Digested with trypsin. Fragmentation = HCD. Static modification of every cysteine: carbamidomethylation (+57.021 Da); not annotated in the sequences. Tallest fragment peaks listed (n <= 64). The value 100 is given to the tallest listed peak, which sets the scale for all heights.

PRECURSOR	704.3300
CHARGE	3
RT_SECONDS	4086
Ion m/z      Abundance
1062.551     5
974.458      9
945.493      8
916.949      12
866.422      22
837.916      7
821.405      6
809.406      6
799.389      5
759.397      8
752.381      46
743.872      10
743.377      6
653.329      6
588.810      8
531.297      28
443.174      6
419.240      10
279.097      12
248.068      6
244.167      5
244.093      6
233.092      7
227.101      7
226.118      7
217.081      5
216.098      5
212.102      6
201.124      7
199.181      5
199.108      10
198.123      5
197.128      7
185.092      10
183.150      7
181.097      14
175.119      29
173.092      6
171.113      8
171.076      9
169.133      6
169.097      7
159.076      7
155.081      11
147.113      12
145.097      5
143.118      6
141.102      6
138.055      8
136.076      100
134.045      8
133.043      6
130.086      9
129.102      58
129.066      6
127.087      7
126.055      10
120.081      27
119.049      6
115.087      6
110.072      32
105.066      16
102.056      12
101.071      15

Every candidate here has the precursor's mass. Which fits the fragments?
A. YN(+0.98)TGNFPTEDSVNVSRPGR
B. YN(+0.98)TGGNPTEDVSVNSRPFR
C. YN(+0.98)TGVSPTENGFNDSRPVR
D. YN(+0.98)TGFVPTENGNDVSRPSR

B, which is YN(+0.98)TGGNPTEDVSVNSRPFR. Matching b and y ions: 6 for A, 12 for B, 6 for C and 6 for D.

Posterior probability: 0.99
Identified fragments:
mz,ion
102.056,imm E
120.081,imm F
136.076,imm Y
159.076,TG internal
171.113,PT-CO internal
175.119,y1
181.097,PT-H2O internal
199.108,PT internal
212.102,NP internal
216.098,TGG internal
217.081,N(+0.98)T internal
279.097,b2
419.240,y3
443.174,PTED internal
531.297,y9^2+
588.810,y10^2+
653.329,y11^2+
743.377,y13-H2O^2+
743.872,y13-NH3^2+
752.381,y13^2+
759.397,y6-NH3
809.406,y14^2+
837.916,y15^2+
866.422,y16^2+
916.949,y17^2+
945.493,y8-NH3
974.458,y18^2+